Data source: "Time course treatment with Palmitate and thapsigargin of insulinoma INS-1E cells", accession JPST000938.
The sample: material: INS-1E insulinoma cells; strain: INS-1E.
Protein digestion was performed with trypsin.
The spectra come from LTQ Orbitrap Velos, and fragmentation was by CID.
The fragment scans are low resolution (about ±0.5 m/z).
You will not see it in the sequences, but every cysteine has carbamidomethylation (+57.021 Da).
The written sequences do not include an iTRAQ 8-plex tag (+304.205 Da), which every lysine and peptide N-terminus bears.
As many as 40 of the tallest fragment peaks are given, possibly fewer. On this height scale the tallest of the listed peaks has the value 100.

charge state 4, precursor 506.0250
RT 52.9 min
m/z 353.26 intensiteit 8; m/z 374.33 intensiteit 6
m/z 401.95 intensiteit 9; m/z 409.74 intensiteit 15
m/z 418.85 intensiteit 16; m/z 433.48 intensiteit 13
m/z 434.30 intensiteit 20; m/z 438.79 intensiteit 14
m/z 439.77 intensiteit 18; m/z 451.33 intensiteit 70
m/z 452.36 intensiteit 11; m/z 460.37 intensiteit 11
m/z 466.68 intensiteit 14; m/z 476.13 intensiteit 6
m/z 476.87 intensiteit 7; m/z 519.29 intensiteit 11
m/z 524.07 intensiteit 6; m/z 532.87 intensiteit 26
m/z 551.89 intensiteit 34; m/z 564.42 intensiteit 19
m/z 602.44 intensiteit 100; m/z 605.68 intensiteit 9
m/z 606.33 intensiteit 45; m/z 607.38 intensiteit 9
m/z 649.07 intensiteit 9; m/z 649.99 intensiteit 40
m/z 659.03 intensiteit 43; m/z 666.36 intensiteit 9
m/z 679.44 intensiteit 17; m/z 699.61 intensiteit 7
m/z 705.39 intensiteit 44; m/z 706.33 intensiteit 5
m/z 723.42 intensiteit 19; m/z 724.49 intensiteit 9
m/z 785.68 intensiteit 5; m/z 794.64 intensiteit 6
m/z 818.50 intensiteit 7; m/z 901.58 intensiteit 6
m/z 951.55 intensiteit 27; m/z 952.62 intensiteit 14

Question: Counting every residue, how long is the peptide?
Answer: 15 residues long.

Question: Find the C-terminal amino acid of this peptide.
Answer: Arginine [R].

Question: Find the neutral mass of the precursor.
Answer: 2020.071 Da; that is (m/z − 1.00728) times 4.

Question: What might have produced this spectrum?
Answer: EGDVLTLLESEREAR
Match confidence: 99%

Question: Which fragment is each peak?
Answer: 374.33 [y6²⁺], 434.30 [b1], 438.79 [y7²⁺], 439.77 [y11³⁺], 551.89 [y9²⁺], 564.42 [b8-H2O²⁺], 602.44 [y10²⁺], 606.33 [b3], 607.38 [b3 isotope], 649.99 [y11-H2O²⁺], 659.03 [y11²⁺], 699.61 [y12-H2O²⁺], 705.39 [b4], 706.33 [b4 isotope], 785.68 [y14-H2O²⁺], 794.64 [y14²⁺], 818.50 [b5], 901.58 [b6-H2O]

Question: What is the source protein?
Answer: Small ribosomal subunit protein eS28 (Rps28, P62859, Rattus norvegicus), residues 52 to 66.

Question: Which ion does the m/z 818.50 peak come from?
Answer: The peak at m/z 818.50 belongs to b5, i.e. the first 5 residues (EGDVL), charge 1+.

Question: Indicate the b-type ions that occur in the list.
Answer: b1, b3, b4 and b5.